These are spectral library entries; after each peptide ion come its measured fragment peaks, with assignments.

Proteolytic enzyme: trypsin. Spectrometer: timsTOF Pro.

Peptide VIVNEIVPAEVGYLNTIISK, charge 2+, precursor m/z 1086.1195
2174.152 [115]
2171.227 [999] precursor
2170.960 [37]
2170.125 [130]
2170.063 [55]
2156.183 [42]
2153.196 [139]
1959.080 [38] y18
1504.846 [20]
1404.777 [172] y13
1404.731 [50]
1290.204 [12]
1163.655 [40] b11
1107.638 [17] y10
1069.604 [12]
1061.111 [15]
1060.031 [14]
1059.556 [23]
1053.175 [15]
1015.576 [14]
1008.850 [13]
1008.578 [36] y9
992.453 [13]
962.996 [13]
959.533 [12]
952.495 [17]
951.548 [15] y8
943.524 [13]
935.552 [12] b9
931.015 [30] y17 2+ 13C
930.514 [16] y17 2+
878.969 [13]
874.006 [16]
788.486 [25] y7
768.508 [18]
767.469 [494] b7
750.440 [66] b7-NH3
739.467 [18]
734.336 [12]
730.411 [14]
705.432 [13]
676.410 [16]
669.430 [13]
668.399 [283] b6
654.384 [55]
652.377 [17]
649.361 [11]
640.398 [71]
637.374 [18]
637.356 [16]
637.335 [17]
616.324 [11]
569.349 [28]
569.324 [27]
561.366 [22] y5
555.315 [210] b5
538.285 [36] b5-NH3
536.344 [12]
460.295 [14]
456.256 [15]
442.232 [13]
397.327 [12]
347.229 [17] y3
312.230 [21] b3
Assignment confidence: 99%

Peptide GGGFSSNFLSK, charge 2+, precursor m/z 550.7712
1103.589 [38]
1101.450 [35]
1100.536 [129] precursor
1099.626 [939]
1082.536 [223]
1081.599 [39]
1037.532 [27]
986.497 [90] y9
968.485 [95] y9-H2O
936.539 [27]
929.524 [21]
929.470 [134] y8
912.462 [28] y8-NH3
889.523 [17]
885.385 [20]
881.463 [27]
859.491 [64]
840.429 [18]
830.458 [147]
829.476 [18]
829.455 [140]
798.460 [26]
790.425 [17]
782.403 [999] y7
773.395 [25]
771.434 [41]
763.389 [30]
754.313 [21] b8
736.304 [18] b8-H2O
731.463 [37]
708.336 [18]
695.373 [299] y6
677.366 [23] y6-H2O
671.418 [22]
659.333 [23]
634.356 [74]
630.379 [67]
630.307 [32]
608.339 [77] y5
600.329 [20]
543.229 [27]
541.304 [19]
534.216 [17]
533.257 [31]
532.797 [18]
517.221 [26]
515.820 [18]
513.259 [34] y10-H2O 2+
502.342 [21]
494.295 [32] y4
469.248 [43]
465.268 [36]
441.732 [18]
436.175 [34]
406.175 [44] b5
391.712 [27] y7 2+
387.223 [39]
378.180 [27] a5
369.177 [26]
347.232 [65] y3
291.147 [59]
274.117 [20]
270.182 [19]
234.147 [25] y2
Assignment confidence: 99%

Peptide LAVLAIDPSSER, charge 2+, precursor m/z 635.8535
1270.689 [717]
1270.669 [610]
1158.621 [139]
1086.592 [411] y10
1084.537 [98]
1042.573 [188]
1038.502 [126]
993.603 [76]
987.511 [416] y9
977.558 [117]
958.501 [80]
940.479 [82]
937.472 [119]
880.424 [121]
874.426 [656] y8
857.377 [75]
840.419 [100]
837.465 [94]
830.425 [80]
817.419 [112]
803.387 [999] y7
795.970 [107]
752.384 [78]
745.061 [101]
737.398 [279]
729.668 [84]
723.391 [82]
690.303 [883] y6
662.320 [78]
639.323 [75]
630.696 [130]
627.305 [190]
620.804 [76]
617.360 [85]
610.931 [101]
605.768 [89]
598.646 [178]
579.322 [73] y11 2+
577.259 [71]
576.284 [322]
575.272 [308] y5
565.341 [69]
554.303 [84]
535.773 [96]
530.706 [75]
527.275 [116]
521.285 [188]
516.247 [84]
482.372 [78]
472.578 [165]
468.316 [485] b5
454.248 [116]
420.769 [69]
418.183 [80]
397.282 [208] b4
369.290 [290]
369.249 [219]
361.198 [75]
352.261 [78]
327.253 [103]
310.213 [82]
288.201 [105]
284.197 [425] b3
202.090 [146]
Assignment confidence: 99%